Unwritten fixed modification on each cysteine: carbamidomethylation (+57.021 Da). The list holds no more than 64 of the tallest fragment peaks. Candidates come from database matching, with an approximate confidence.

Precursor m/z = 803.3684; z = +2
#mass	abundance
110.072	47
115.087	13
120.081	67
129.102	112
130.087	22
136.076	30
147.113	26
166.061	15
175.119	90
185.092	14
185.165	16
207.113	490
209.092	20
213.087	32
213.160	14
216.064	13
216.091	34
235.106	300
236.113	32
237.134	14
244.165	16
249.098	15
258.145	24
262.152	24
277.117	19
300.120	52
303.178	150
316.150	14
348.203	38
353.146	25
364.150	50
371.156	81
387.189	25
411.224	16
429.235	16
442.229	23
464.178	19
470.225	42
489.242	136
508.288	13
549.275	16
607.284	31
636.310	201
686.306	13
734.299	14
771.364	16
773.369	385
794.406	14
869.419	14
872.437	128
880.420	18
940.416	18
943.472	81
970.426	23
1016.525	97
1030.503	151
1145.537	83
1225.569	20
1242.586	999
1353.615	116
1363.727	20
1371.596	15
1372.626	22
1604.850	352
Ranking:
  SFEPDSAVHFGEQR [very high, 99%]
Molecular formula: C70H100N20O24
Error: +0.2 ppm
Explained intensity: 76%
Observed mass: 1604.722 Da
Ion assignments: 110.072 -> imm(H), 120.081 -> imm(F), 175.119 -> y1, 185.092 -> PD-CO internal, 207.113 -> a2, 213.087 -> PD internal, 235.106 -> b2, 237.134 -> VH internal, 258.145 -> SAV internal, 277.117 -> FE internal, 300.120 -> PDS internal, 303.178 -> y2, 364.150 -> b3, 371.156 -> PDSA internal, 470.225 -> PDSAV internal, 489.242 -> y4, 607.284 -> PDSAVH internal, 636.310 -> y5, 734.299 -> b7, 773.369 -> y6, 872.437 -> y7, 943.472 -> y8, 970.426 -> b9, 1030.503 -> y9, 1145.537 -> y10, 1225.569 -> y11-NH3, 1242.586 -> y11, 1353.615 -> y12-H2O

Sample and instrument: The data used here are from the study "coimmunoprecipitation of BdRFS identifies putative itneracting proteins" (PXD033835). Sample species: Brachypodium distachyon. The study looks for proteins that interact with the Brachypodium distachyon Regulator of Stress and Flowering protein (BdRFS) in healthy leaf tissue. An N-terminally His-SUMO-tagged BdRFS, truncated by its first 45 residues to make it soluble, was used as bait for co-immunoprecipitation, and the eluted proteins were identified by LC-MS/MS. Experimental condition: material: leaf; health: healthy; extract: co-immunoprecipitation eluate, in-gel trypsin digest. Protein cleavage by trypsin. Which instrument? Q Exactive HF. The software merged each recognised isotope cluster into one peak at charge 1.